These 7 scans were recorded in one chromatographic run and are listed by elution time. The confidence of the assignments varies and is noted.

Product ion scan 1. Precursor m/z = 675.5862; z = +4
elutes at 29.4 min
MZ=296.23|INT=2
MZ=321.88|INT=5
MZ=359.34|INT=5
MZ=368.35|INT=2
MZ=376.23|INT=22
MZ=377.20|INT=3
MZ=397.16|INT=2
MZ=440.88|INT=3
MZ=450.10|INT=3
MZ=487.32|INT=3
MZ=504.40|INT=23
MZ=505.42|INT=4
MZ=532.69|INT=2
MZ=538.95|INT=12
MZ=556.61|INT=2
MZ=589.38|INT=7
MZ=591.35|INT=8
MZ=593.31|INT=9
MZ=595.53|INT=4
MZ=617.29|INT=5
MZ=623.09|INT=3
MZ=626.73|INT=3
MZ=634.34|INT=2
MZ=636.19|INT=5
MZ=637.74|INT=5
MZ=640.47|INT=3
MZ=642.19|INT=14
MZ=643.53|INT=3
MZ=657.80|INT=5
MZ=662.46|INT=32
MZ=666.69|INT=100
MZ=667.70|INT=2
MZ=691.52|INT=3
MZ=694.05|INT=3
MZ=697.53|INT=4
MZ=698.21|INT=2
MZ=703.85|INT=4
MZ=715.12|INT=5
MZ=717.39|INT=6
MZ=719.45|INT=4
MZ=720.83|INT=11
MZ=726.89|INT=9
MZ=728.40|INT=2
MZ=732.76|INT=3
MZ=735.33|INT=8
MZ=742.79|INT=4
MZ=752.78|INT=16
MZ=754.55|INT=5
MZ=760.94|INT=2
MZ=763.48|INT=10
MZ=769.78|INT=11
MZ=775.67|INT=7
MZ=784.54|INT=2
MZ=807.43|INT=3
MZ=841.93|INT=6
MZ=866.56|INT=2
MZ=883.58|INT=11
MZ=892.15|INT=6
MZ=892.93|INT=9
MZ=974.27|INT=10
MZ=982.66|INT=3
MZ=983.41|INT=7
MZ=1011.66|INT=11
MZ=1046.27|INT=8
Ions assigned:
m/z 376.23: y1 +K[TMT6plex]
m/z 591.35: y3 +SQ
m/z 735.33: y5 +GS
m/z 666.69: y11++
m/z 763.48: y13++ +PP
m/z 397.16: b1 +[TMT6plex]-S[Phospho]
m/z 593.31: b3 +PV
m/z 728.40: b9++
m/z 807.43: b11++ +TG
m/z 1011.66: b15++
m/z 487.32: y2-NH3
m/z 717.39: y5-H2O
m/z 538.95: b6-H3PO4++
m/z 769.78: b10-H2O++
m/z 504.40: y2 or b5++
m/z 974.27: b14-H2O++ or b14-NH3++
m/z 377.20: y1 iso1
Possible identities: {"[TMT6plex]-S[Phospho]PVGK[TMT6plex]S[Phospho]PPSTGSTYGSSQK[TMT6plex]": "95%"}
PTMs: a TMT 6/10/11-plex tag on the N-terminus, phosphorylation on S1, a TMT 6/10/11-plex tag on K5, phosphorylation on S6 and a TMT 6/10/11-plex tag on K19; Precursor error: -2.5 ppm

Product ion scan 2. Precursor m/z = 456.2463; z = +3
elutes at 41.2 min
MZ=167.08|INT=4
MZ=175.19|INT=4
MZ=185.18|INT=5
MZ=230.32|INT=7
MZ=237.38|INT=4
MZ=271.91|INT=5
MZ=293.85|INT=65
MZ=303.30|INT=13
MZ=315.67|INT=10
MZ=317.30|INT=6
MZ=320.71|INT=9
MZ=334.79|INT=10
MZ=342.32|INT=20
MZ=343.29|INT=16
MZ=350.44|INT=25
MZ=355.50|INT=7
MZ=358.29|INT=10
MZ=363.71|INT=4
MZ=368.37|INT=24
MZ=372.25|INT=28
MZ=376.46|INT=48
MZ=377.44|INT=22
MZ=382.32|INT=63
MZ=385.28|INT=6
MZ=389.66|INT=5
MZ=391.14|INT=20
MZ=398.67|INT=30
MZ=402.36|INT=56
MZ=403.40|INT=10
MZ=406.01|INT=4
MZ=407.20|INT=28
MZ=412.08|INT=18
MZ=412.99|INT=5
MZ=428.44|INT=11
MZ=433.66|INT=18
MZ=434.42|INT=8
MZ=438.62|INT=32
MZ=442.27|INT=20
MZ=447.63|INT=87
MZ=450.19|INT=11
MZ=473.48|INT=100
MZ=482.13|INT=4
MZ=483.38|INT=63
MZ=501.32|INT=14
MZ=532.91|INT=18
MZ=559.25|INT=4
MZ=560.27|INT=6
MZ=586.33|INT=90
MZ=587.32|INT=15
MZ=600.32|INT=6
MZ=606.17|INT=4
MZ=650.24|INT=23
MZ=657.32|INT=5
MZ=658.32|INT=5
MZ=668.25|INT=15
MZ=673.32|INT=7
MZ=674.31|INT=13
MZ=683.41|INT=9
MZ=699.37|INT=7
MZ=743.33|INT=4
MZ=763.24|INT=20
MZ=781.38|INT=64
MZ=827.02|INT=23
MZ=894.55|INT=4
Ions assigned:
m/z 175.19: y1 +R
m/z 303.30: y2 +Q
m/z 402.36: y3 +V
m/z 473.48: y4 +A
m/z 237.38: y4++
m/z 586.33: y5 +L
m/z 293.85: y5++
m/z 699.37: y6 +I
m/z 350.44: y6++
m/z 442.27: y8++ +PS
m/z 317.30: b1 +[TMT6plex]-S
m/z 668.25: b4 +S[Phospho]PS
m/z 781.38: b5 +I
m/z 391.14: b5++
m/z 894.55: b6 +L
m/z 447.63: b6++
m/z 532.91: b8++ +AV
m/z 650.24: b4-H2O
m/z 683.41: b5-H3PO4
m/z 342.32: b5-H3PO4++
m/z 382.32: b5-H2O++
m/z 398.67: b6-H3PO4++
m/z 483.38: b7++ or b3-H3PO4
m/z 403.40: y3 iso1
m/z 587.32: y5 iso1
Possible identities: {"[TMT6plex]-SS[Phospho]PSILAVQR": "95%"}
PTMs: a TMT 6/10/11-plex tag on the N-terminus and phosphorylation on S2; Precursor error: -3.6 ppm

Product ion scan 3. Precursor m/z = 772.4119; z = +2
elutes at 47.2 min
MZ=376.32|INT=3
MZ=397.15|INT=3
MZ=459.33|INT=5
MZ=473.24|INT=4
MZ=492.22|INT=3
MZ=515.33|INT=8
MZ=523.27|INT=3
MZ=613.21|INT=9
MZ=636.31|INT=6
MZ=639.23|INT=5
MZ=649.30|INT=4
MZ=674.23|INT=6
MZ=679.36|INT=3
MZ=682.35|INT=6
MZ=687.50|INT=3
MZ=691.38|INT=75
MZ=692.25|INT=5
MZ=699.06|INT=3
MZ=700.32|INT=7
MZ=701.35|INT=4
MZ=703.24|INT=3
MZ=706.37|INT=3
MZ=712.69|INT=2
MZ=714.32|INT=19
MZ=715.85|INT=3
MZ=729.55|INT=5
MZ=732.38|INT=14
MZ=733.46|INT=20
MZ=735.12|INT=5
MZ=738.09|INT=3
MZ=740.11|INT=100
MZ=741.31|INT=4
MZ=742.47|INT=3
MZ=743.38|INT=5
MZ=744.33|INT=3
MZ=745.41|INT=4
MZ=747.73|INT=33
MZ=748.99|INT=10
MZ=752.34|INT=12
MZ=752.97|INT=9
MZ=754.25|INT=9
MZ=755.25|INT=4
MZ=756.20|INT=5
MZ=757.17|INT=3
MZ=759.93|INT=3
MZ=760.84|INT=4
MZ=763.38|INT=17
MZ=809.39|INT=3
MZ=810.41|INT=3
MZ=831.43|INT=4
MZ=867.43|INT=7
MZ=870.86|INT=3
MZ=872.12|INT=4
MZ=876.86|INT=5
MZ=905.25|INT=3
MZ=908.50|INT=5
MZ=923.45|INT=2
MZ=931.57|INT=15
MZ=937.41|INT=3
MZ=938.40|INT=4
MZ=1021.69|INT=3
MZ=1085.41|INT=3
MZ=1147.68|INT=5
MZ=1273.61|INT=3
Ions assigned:
m/z 376.32: y1 +K[TMT6plex]
m/z 523.27: y2 +M[Oxidation]
m/z 636.31: y3 +I
m/z 931.57: y6 +PVV
m/z 1147.68: y8 +SE
m/z 397.15: b1 +[TMT6plex]-S[Phospho]
m/z 613.21: b3 +SE
m/z 809.39: b5 +PV
m/z 908.50: b6 +V
m/z 1021.69: b7 +I
m/z 515.33: b3-H3PO4
m/z 923.45: b7-H3PO4
m/z 763.38: precursor-H2O++
Possible identities: {"[TMT6plex]-S[Phospho]SEPVVIM[Oxidation]K[TMT6plex]": "85%", "something else": "15%"}
PTMs: a TMT 6/10/11-plex tag on the N-terminus, phosphorylation on S1, oxidation on M8 and a TMT 6/10/11-plex tag on K9; Precursor error: -2.7 ppm

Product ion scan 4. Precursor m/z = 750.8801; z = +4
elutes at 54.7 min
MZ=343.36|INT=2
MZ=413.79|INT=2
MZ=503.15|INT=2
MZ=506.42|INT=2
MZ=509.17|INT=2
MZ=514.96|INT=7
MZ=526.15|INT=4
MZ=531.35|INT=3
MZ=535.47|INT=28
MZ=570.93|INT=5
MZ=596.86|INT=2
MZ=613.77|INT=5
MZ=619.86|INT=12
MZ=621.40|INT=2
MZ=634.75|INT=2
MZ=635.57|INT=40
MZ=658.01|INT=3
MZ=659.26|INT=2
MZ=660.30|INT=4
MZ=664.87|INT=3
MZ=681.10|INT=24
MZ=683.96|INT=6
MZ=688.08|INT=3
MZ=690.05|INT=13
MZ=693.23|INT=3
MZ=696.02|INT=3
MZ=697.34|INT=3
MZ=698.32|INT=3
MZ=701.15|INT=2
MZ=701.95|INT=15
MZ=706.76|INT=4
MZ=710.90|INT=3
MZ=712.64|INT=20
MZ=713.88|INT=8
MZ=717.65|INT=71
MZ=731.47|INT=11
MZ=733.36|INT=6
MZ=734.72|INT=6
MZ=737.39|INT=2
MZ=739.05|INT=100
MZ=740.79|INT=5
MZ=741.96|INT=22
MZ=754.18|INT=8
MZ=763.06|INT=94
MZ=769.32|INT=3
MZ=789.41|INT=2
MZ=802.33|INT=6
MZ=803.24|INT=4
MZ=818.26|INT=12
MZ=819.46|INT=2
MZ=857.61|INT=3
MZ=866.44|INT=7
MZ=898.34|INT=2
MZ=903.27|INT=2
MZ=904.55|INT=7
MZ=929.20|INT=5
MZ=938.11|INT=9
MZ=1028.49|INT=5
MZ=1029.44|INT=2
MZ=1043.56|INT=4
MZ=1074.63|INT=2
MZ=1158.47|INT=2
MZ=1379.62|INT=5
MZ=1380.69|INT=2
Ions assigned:
m/z 531.35: y4
m/z 660.30: y5 +E
m/z 731.47: y6 +A
m/z 1028.49: y9 +PLS
m/z 514.96: y9++
m/z 1379.62: y12 +PSS[Phospho]
m/z 739.05: y13++ +P
m/z 789.41: y14++ +T
m/z 570.93: b7++
m/z 635.57: b8++ +E
m/z 683.96: b9++ +P
m/z 712.64: b10++ +G
m/z 763.06: b11++ +T
m/z 754.18: b11-H2O++
m/z 938.11: b15-H3PO4++
m/z 690.05: y13-H3PO4++ or y12++
m/z 818.26: y7 or y15++
m/z 1029.44: y9 iso1
m/z 1380.69: y12 iso1
Possible identities: {"[TMT6plex]-K[TMT6plex]APAGQEEPGTPPSS[Phospho]PLSAEQLDR": "90%", "[TMT6plex]-K[TMT6plex]APAGQEEPGTPPS[Phospho]SPLSAEQLDR": "10%"}
PTMs: a TMT 6/10/11-plex tag on the N-terminus, a TMT 6/10/11-plex tag on K1 and phosphorylation on S15; Precursor error: -3.1 ppm

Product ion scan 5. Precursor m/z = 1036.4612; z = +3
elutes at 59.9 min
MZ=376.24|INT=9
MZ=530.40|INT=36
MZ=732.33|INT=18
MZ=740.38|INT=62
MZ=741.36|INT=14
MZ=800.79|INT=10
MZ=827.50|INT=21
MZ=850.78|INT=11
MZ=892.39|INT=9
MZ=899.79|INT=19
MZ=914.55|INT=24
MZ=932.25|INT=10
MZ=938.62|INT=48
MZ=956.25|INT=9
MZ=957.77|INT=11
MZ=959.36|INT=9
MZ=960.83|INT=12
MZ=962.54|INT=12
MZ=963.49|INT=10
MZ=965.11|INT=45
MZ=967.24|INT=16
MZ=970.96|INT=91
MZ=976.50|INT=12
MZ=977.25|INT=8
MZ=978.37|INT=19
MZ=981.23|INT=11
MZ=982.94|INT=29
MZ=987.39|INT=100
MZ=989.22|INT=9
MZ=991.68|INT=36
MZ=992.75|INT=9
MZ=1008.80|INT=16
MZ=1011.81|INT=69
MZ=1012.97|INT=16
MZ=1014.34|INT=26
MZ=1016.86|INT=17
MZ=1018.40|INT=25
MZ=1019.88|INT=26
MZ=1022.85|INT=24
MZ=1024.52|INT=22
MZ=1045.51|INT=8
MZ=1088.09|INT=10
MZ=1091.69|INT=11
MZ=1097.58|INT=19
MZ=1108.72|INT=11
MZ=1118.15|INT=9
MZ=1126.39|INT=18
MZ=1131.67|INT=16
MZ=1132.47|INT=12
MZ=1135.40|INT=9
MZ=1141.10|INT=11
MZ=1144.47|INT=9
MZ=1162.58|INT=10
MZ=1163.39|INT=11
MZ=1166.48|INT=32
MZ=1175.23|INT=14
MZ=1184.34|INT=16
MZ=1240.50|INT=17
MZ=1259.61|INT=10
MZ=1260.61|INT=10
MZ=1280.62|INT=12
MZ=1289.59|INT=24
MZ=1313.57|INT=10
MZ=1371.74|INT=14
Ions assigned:
m/z 376.24: y1 +K[TMT6plex]
m/z 530.40: y3 +PG
m/z 740.38: y5 +PL
m/z 827.50: y6 +S
m/z 914.55: y7 +S
m/z 1045.51: y8 +M
m/z 1108.72: y17++
m/z 892.39: b6
m/z 1144.47: b8 +DH
m/z 899.79: b13++
m/z 981.23: b14++ +Y
m/z 1097.58: b16++ +TM
m/z 1141.10: b17++ +S
m/z 850.78: b13-H3PO4++
m/z 1135.40: b18-H3PO4++
m/z 1240.50: b20-H3PO4++
m/z 1280.62: b20-H2O++
m/z 1184.34: b18++ or b19-H3PO4++
m/z 741.36: y5 iso1
Possible identities: {"[TMT6plex]-LDSSEMDHS[Phospho]ENEDYTMSSPLPGK[TMT6plex]": "70%", "[TMT6plex]-LDSS[Phospho]EMDHSENEDYTMSSPLPGK[TMT6plex]": "10%", "[TMT6plex]-LDS[Phospho]SEMDHSENEDYTMSSPLPGK[TMT6plex]": "10%"}

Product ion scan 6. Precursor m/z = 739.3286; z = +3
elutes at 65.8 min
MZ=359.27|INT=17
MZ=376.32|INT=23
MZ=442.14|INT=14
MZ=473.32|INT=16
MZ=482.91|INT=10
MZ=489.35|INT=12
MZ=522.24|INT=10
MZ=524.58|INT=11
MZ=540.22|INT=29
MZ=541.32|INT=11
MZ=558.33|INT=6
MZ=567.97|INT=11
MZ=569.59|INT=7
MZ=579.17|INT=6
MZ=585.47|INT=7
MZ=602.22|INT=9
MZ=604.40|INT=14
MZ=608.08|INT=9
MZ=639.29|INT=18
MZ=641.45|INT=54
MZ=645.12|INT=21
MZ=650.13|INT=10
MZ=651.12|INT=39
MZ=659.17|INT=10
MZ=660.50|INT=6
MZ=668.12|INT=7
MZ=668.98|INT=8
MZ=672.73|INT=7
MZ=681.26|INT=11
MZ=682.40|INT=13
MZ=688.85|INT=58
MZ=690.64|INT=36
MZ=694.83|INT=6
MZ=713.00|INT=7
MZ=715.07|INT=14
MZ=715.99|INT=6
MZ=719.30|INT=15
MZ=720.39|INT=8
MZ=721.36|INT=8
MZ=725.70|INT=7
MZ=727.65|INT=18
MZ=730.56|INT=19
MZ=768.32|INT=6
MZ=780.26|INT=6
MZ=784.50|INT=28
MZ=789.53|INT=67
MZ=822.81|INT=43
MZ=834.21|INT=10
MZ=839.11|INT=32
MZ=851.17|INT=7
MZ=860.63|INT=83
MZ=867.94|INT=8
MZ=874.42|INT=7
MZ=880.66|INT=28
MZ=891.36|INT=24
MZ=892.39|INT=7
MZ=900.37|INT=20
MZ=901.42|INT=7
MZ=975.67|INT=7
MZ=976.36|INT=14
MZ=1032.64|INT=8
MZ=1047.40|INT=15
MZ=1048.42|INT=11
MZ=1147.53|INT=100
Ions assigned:
m/z 359.27: y3 +PSR
m/z 540.22: y4 +T[Phospho]
m/z 639.29: y5 +V
m/z 768.32: y6 +E
m/z 585.47: y10++
m/z 659.17: y11++ +F
m/z 579.17: b3 +[TMT6plex]-DFS
m/z 900.37: b6 +ASY
m/z 1047.40: b7 +F
m/z 567.97: b8++ +S
m/z 789.53: b12++
m/z 839.11: b13++ +V
m/z 442.14: y4-H3PO4
m/z 522.24: y4-H2O
m/z 719.30: b5-H2O
m/z 880.66: b14-H3PO4++
m/z 720.39: b5-H2O iso1
m/z 901.42: b6 iso1
m/z 1048.42: b7 iso1
Possible identities: {"[TMT6plex]-DFSASYFSGEQEVT[Phospho]PSR": "85%", "[TMT6plex]-DFSASYFSGEQEVTPS[Phospho]R": "5%"}
PTMs: a TMT 6/10/11-plex tag on the N-terminus and phosphorylation on T14; Precursor error: -1.5 ppm

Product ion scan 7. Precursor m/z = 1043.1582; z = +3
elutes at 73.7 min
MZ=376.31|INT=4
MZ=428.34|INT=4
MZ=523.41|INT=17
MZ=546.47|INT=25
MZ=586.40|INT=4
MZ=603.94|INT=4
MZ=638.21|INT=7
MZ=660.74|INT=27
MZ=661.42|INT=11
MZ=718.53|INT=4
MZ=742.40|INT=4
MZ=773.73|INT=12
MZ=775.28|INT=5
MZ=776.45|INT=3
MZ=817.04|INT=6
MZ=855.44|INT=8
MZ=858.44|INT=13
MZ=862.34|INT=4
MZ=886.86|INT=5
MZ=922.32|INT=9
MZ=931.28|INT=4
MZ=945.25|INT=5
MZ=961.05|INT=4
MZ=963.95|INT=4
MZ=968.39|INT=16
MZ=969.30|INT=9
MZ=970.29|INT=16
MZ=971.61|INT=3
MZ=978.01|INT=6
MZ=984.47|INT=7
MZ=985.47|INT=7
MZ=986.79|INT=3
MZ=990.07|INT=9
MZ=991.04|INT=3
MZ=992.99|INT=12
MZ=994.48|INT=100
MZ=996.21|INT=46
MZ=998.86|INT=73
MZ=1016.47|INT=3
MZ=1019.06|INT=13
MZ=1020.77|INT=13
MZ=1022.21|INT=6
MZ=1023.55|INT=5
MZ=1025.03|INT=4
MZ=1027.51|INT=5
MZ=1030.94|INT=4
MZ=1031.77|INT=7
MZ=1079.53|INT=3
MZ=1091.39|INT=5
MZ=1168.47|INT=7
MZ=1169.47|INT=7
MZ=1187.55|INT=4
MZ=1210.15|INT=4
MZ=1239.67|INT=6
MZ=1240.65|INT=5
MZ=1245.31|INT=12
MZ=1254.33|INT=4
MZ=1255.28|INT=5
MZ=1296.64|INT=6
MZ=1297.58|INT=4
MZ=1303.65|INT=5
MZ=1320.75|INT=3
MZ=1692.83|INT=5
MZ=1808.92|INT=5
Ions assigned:
m/z 376.31: y1 +K[TMT6plex]
m/z 523.41: y2 +F
m/z 638.21: y3 +D
m/z 775.28: y4 +H
m/z 862.34: y5 +S
m/z 1091.39: y8 +AGT
m/z 546.47: y8++
m/z 603.94: y9++ +D
m/z 1320.75: y11 +GG
m/z 660.74: y11++
m/z 742.40: b5
m/z 855.44: b6 +L
m/z 968.39: b7 +L
m/z 1168.47: b9 +AE
m/z 1239.67: b10 +A
m/z 1296.64: b11 +G
m/z 1692.83: b14 +TS[Phospho]Q
m/z 1019.06: b18++
m/z 1245.31: b23++
m/z 817.04: y14-H3PO4++
m/z 931.28: y17-H3PO4++
m/z 996.21: y18-H3PO4++
m/z 970.29: b18-H3PO4++
m/z 1254.33: b24-H3PO4++
m/z 969.30: b7 iso1
m/z 1240.65: b10 iso1
m/z 1297.58: b11 iso1
Possible identities: {"[TMT6plex]-NVNANLLAEAGTS[Phospho]QDGGDAGTSHDFK[TMT6plex]": "75%", "[TMT6plex]-NVNANLLAEAGT[Phospho]SQDGGDAGTSHDFK[TMT6plex]": "20%"}

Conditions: The sample analysed here came from Homo sapiens. Nuclear/cytosolic fractionation; LysC/trypsin digestion, TMT labelling and pooling, Fe-NTA phosphopeptide enrichment, high-pH reversed-phase fractionation (6 fractions); nanoLC on Accucore150 C18, Orbitrap Fusion Lumos, SPS-MS3 TMT. Recorded for this sample: strain: HEK293T; material: cells; extract: phosphopeptide enrichment (Fe-NTA); fraction: 5. The protein sample was treated with trypsin for digestion. Instrument: Orbitrap Fusion Lumos; fragmentation: CID. Fragments were measured at unit resolution, so match them within 0.5 m/z.